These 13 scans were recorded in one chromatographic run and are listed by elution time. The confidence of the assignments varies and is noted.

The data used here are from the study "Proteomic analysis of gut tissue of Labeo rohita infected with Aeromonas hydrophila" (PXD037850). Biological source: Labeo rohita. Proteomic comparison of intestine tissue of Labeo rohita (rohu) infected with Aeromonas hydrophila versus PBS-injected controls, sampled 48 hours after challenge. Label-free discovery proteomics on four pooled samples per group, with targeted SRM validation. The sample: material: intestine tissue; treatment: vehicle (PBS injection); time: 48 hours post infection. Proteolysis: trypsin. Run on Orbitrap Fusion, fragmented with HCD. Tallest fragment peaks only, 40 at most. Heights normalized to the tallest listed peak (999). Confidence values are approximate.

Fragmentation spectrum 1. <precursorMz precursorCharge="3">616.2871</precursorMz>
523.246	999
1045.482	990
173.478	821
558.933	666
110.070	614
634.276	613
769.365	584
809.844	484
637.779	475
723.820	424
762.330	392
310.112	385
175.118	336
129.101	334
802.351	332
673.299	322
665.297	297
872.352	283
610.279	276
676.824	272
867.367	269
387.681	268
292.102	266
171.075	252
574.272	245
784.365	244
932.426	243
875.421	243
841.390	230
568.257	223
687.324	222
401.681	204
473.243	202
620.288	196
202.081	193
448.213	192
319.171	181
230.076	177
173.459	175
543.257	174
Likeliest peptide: GDHGQIGHP(+15.99)GLQGEEGSR, probability 90%
Cleavages seen: 13 of 17; From protein: Collagen alpha-2(IV) chain-like protein (ROHU_029126, A0A498LX83); Protein's organism: Labeo rohita; Neutral mass: 1845.839 Da
Fragment annotation: 523.246 = y10(2+), 1045.482 = y10, 558.933 = y16(3+), 110.070 = immonium H, 634.276 = y6, 769.365 = y15(2+), 762.330 = y7, 310.112 = b3, 175.118 = y1, 802.351 = b8, 665.297 = b7, 610.279 = precursor-18(3+), 676.824 = y13(2+), 292.102 = b3-18, 171.075 = int P(+15.99)G, 932.426 = y9, 875.421 = y8, 401.681 = b8(2+), 620.288 = y12(2+), 448.213 = y4, 319.171 = y3, 543.257 = b11(2+)

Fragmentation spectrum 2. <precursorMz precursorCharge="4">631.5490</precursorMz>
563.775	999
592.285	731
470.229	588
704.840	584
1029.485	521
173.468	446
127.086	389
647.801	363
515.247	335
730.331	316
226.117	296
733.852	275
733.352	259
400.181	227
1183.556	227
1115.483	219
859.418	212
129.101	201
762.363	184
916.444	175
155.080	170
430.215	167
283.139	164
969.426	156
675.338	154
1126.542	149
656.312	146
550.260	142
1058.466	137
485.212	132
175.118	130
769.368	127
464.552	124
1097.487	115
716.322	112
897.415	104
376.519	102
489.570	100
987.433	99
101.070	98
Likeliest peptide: no confident match
Neutral mass: 2522.167 Da

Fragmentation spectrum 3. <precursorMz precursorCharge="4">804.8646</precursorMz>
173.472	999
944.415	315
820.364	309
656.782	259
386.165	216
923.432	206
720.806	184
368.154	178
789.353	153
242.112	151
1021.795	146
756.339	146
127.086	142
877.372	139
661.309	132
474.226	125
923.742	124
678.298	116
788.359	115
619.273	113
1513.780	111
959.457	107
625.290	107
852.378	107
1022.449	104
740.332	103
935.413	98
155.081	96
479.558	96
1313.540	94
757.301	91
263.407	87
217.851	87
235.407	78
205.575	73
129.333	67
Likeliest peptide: GPSGSPGPDGNKGEP(+15.99)GAVGAAGAP(+15.99)GHQGAAGM(+15.99)P(+15.99)GER, probability 30% / GPSGSP(+15.99)GPDGNKGEPGAVGAAGAP(+15.99)GHQGAAGM(+15.99)P(+15.99)GER, probability 5%
The doubt is over which residue is modified.
Neutral mass: 3215.429 Da
Fragment annotation (top candidate): 944.415 = y31(3+), 820.364 = y8, 656.782 = y13(2+), 386.165 = b5, 720.806 = y15(2+), 368.154 = b5-18, 789.353 = b18(2+), 242.112 = b3, 756.339 = y16(2+), 127.086 = a2, 877.372 = y9, 474.226 = y4, 678.298 = y6, 619.273 = b14(2+), 155.081 = b2

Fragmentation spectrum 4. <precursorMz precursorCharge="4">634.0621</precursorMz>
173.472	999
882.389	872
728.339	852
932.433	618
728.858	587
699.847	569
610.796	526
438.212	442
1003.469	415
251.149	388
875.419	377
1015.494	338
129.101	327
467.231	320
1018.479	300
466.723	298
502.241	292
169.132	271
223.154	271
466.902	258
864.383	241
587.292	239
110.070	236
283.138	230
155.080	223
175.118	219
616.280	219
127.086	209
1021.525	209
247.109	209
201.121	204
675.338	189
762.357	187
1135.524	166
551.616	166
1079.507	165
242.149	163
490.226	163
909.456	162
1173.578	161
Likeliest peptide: GDAGPKGEP(+15.99)GPVGPQGLAGP(+15.99)SGEEGKR, probability 35%
Neutral mass: 2532.219 Da
Fragment annotation: 882.389 = b10, 932.433 = y9, 699.847 = y14(2+), 438.212 = y8(2+), 1003.469 = y10, 875.419 = y8, 467.231 = y14(3+) isotope, 466.723 = y9(2+), 502.241 = y10(2+), 466.902 = y14(3+), 864.383 = b10-18, 587.292 = y12(2+), 283.138 = b7-18(2+), 155.080 = int GP, 175.118 = y1, 127.086 = int GP-28, 675.338 = y6, 1135.524 = b13, 242.149 = int GLA, 490.226 = b11(2+), 1173.578 = y12

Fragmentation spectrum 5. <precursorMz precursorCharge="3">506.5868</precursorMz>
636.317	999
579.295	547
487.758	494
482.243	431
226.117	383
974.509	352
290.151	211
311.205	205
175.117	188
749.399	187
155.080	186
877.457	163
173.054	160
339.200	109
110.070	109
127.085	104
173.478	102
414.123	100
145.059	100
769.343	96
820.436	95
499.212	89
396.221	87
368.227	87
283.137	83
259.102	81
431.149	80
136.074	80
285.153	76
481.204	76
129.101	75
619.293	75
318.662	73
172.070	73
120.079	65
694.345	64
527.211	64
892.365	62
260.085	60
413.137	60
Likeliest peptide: DGSNGIPGAIGPP(+15.99)GHR, probability 70%
Neutral mass: 1516.739 Da
Fragment annotation: 636.317 = y6, 579.295 = y5, 487.758 = y10(2+), 482.243 = y4, 226.117 = int PGA, 974.509 = y10, 290.151 = y5(2+), 175.117 = y1, 749.399 = y7, 155.080 = int PG, 877.457 = y9, 173.054 = b2, 339.200 = int IPGA, 110.070 = immonium H, 127.085 = int PG-28, 414.123 = b5-17, 145.059 = a2, 769.343 = b9, 820.436 = y8, 396.221 = int PGAIG, 259.102 = int GSN, 431.149 = b5, 285.153 = int NGI, 619.293 = y6-17, 318.662 = y6(2+), 172.070 = int NG, 527.211 = b6-17, 260.085 = b3, 413.137 = b5-18

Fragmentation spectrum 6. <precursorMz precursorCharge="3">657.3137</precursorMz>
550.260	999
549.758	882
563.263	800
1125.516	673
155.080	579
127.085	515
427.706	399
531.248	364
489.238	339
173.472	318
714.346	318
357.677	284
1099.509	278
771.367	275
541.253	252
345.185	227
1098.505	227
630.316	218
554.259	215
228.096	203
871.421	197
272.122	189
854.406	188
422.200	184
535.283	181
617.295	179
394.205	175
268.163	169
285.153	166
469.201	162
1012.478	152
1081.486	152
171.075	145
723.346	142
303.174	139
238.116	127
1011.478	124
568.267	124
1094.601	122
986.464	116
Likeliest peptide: unassigned
Neutral mass: 1968.919 Da

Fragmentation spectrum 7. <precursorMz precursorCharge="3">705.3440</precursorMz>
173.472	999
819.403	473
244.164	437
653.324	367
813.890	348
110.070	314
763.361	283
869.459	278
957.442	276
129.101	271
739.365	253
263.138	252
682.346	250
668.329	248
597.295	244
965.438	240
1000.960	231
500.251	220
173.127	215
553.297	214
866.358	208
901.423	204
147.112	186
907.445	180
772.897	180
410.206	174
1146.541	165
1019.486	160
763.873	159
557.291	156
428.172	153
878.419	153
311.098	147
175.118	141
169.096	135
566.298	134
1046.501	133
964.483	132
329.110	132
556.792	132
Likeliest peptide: no confident match
Neutral mass: 2113.010 Da

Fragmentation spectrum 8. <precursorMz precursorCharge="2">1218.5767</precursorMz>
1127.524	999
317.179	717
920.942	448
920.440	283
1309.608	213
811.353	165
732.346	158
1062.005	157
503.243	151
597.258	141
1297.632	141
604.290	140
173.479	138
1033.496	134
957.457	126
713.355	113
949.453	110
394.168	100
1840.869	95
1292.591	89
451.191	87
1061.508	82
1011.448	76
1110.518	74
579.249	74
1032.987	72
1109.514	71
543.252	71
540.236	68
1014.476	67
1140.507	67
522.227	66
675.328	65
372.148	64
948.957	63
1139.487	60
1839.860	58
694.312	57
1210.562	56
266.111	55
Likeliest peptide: GEQGPAGPP(+15.99)GFQGLP(+15.99)GPQGATGEP(+15.99)GK, probability 70%
Neutral mass: 2435.139 Da
Fragment annotation: 1127.524 = y12, 317.179 = y3, 920.942 = y19(2+) isotope, 920.440 = y19(2+), 1309.608 = b14, 732.346 = y8, 1062.005 = y23(2+) isotope, 503.243 = y5, 597.258 = b7, 1297.632 = y14, 604.290 = y6, 1033.496 = y22(2+) isotope, 957.457 = y10, 713.355 = y15(2+), 949.453 = y20(2+) isotope, 1840.869 = y19 isotope, 1292.591 = b14-17, 451.191 = b5-18, 1061.508 = y23(2+), 1011.448 = b11, 1110.518 = y12-18 isotope, 579.249 = b7-18, 1032.987 = y22(2+), 1109.514 = y12-18, 543.252 = int PP(+15.99)GFQ, 540.236 = b6, 1014.476 = y11, 522.227 = b6-18, 675.328 = y7, 372.148 = b4, 948.957 = y20(2+), 1839.860 = y19, 694.312 = b8

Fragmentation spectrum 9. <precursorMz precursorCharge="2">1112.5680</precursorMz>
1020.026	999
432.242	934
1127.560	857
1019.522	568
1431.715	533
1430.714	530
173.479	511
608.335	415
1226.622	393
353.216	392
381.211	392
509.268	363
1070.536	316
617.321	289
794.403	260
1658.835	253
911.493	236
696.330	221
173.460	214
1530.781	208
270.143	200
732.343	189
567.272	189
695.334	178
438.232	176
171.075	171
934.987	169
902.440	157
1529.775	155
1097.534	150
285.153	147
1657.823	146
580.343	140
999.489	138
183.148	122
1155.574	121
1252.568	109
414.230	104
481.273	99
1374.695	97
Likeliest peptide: GEP(+15.99)GPIGAVGFVGP(+15.99)AGIDGQP(+15.99)GVK, probability 35%
Neutral mass: 2223.121 Da
Fragment annotation: 1020.026 = y22(2+) isotope, 1127.560 = y12, 1019.522 = y22(2+), 1431.715 = y15 isotope, 1430.714 = y15, 1226.622 = y13, 381.211 = int P(+15.99)GPI, 509.268 = int P(+15.99)GPIGA, 1070.536 = y11, 794.403 = b9, 1658.835 = y18 isotope, 1530.781 = y16 isotope, 270.143 = int VGP(+15.99), 567.272 = b6, 695.334 = b8, 438.232 = int P(+15.99)GPIG, 1529.775 = y16, 285.153 = int GAVG, 1657.823 = y18

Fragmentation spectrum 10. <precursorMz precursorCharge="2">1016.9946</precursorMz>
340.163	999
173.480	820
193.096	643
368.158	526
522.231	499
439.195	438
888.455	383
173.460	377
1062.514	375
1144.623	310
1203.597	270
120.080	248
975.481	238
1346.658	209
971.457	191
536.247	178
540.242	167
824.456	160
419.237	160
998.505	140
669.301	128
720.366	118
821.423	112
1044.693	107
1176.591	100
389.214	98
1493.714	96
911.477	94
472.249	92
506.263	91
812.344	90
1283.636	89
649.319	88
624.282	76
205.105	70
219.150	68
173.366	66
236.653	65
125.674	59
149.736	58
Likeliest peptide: (+57.02)-YFATFGNLSSPAAIM(+15.99)GNAK, probability 75%
Neutral mass: 2031.975 Da
Fragment annotation: 340.163 = a2, 193.096 = a1, 368.158 = b2, 522.231 = b4-18, 439.195 = b3, 888.455 = y9, 1062.514 = y11, 120.080 = immonium F, 975.481 = y10, 1346.658 = y14, 971.457 = b8, 536.247 = y5, 540.242 = b4, 824.456 = y9-64, 669.301 = b5-18, 720.366 = y7, 389.214 = y4, 472.249 = y5-64

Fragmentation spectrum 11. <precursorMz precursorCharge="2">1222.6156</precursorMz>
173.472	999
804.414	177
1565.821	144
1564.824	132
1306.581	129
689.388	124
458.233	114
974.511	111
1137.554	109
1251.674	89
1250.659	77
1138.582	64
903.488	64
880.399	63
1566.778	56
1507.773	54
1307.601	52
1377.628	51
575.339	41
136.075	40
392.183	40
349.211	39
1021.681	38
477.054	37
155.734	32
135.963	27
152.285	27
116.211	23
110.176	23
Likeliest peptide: YLDSTSNVGSGIIYAVN(+0.98)NIVTSR, probability 85%
Cleavages seen: 9 of 22; From protein: Phosphorylase b kinase regulatory subunit (ROHU_015029, A0A498NR97); Protein's organism: Labeo rohita; Neutral mass: 2443.217 Da
Fragment annotation: 804.414 = y7, 1565.821 = y15 isotope, 1564.824 = y15, 689.388 = y6, 974.511 = y9, 1251.674 = y11 isotope, 1250.659 = y11, 903.488 = y8, 880.399 = b8, 1507.773 = y14, 575.339 = y5, 136.075 = immonium Y, 392.183 = b3

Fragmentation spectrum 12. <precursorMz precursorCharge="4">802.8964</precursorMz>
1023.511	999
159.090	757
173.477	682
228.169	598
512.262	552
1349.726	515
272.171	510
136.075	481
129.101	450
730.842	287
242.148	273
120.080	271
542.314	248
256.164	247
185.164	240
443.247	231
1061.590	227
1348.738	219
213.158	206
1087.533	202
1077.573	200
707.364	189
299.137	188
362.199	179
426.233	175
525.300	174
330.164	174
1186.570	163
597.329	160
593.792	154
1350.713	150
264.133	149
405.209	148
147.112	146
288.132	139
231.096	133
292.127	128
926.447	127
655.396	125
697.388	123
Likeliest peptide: LVTEVIQNGDDFTWIQYYPNN(+0.98)HVVTNK, probability 45% / LVTEVIQNGDDFTWIQYYPN(+0.98)NHVVTNK, probability 40%
The doubt is over which residue is modified.
From protein: Gastrotropin-like protein (ROHU_003058, A0A498LG54); Protein's organism: Labeo rohita; Neutral mass: 3207.556 Da
Fragment annotation (top candidate): 1023.511 = y9, 159.090 = immonium W, 512.262 = y9(2+), 136.075 = immonium Y, 129.101 = y1-18, 730.842 = y12-17(2+), 242.148 = int IQ, 120.080 = immonium F, 542.314 = b5, 185.164 = a2, 443.247 = b4, 213.158 = b2, 362.199 = y3, 330.164 = int VTE, 1186.570 = y10, 593.792 = y10(2+), 264.133 = int QY-28, 405.209 = int IQY, 147.112 = y1, 288.132 = int TW, 231.096 = int TE, 292.127 = int QY, 655.396 = b6, 697.388 = y6

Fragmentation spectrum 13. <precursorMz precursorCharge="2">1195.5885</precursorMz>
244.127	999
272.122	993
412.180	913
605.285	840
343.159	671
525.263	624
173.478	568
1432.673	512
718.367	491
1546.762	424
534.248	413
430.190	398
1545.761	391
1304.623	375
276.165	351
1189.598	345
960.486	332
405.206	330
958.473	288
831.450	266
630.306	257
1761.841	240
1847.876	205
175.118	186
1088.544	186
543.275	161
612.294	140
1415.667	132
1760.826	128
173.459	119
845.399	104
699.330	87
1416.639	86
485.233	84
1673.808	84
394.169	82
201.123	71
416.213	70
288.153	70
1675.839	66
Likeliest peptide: (+57.02)-DVASLSSQLQDTQELLAEETR, probability 70%
Neutral mass: 2389.162 Da
Fragment annotation: 244.127 = a2, 272.122 = b2, 412.180 = b4-18, 605.285 = y5, 343.159 = b3, 525.263 = b5-18, 1432.673 = y12, 718.367 = y6, 1546.762 = y13 isotope, 534.248 = y4, 430.190 = b4, 1545.761 = y13, 1304.623 = y11, 276.165 = y2, 1189.598 = y10, 960.486 = y8, 405.206 = y3, 958.473 = b9, 831.450 = y7, 630.306 = b6, 1847.876 = y16, 175.118 = y1, 1088.544 = y9, 543.275 = b5, 612.294 = b6-18, 1415.667 = y12-17, 845.399 = b8, 699.330 = b7-18, 485.233 = int QLQD, 1673.808 = y14, 201.123 = int SL, 416.213 = int LSSQ, 288.153 = int SLS